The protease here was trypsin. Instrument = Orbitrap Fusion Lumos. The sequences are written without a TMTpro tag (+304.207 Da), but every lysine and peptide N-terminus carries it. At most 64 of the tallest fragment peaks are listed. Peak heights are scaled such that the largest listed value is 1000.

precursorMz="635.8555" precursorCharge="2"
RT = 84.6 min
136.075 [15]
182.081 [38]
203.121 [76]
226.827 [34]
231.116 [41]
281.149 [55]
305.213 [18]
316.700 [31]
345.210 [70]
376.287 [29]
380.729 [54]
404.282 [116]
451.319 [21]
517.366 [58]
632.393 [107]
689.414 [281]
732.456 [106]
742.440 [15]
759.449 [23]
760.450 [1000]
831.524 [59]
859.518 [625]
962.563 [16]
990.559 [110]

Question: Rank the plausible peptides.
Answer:
#1 VLDGAVMVY - 0.99

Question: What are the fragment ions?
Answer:
182.081	y(1)+
281.149	y(2)+
404.282	b(1)+
517.366	b(2)+
632.393	b(3)+
689.414	b(4)+
760.450	b(5)+
859.518	b(6)+
990.559	b(7)+
742.440	b(5)-H2O+
376.287	a(1)+
732.456	a(5)+
831.524	a(6)+
962.563	a(7)+
203.121	VM-CO internal
231.116	VM internal
136.075	Imm-Y
305.213	cleaved tag

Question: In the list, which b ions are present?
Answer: b1, b2, b3, b4, b5, b6 and b7.

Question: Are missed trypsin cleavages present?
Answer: No, none.

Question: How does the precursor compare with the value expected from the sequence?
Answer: Calculated m/z: 635.8555; error: +0.1 ppm.